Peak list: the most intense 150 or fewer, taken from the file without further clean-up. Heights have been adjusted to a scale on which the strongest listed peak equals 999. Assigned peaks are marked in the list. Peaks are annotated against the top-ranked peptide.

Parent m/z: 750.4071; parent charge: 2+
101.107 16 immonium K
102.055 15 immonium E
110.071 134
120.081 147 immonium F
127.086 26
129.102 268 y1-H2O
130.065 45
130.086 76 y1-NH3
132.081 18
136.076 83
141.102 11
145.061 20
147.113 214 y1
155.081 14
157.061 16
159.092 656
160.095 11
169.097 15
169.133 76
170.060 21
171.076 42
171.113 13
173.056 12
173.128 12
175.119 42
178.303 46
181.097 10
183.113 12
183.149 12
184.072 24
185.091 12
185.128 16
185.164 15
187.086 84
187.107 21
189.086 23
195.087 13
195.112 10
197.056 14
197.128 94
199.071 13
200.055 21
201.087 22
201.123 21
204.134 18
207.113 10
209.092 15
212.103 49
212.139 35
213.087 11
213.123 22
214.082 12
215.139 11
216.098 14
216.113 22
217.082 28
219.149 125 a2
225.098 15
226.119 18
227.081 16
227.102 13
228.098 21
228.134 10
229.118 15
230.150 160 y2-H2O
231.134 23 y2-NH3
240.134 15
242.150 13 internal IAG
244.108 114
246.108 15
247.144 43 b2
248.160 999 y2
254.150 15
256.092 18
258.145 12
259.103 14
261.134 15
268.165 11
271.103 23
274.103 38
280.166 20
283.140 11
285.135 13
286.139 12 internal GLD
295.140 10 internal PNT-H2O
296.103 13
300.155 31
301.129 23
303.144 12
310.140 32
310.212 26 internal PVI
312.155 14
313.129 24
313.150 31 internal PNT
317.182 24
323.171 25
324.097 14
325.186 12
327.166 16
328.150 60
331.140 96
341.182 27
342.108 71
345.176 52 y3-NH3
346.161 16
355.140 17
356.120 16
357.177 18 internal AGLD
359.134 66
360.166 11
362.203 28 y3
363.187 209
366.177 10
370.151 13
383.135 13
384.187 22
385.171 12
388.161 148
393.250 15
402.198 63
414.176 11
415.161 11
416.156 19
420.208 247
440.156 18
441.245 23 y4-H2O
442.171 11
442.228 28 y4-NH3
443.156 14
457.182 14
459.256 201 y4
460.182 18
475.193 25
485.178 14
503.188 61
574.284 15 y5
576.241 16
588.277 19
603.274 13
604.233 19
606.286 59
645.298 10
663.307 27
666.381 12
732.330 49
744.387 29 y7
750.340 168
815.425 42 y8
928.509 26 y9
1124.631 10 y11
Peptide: FVEPVIAGLDPNTK
Conf.: 0.99
Mods: none
Formula: C69H110N16O21
Theoretical neutral mass: 1498.8031 Da
Precursor error: -2.3 ppm
Species: Scylla paramamosain
Termini: one end was not made by the enzyme
Residues the ladder does not order: F1-V2, P4-V5, G8-L9

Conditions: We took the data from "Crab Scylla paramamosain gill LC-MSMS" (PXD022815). Species: Scylla paramamosain. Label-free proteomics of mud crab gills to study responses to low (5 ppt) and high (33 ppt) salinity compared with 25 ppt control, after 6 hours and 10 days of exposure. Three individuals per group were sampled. Cleaved with trypsin. Spectra were acquired by HCD fragmentation; the instrument was Orbitrap Fusion Lumos.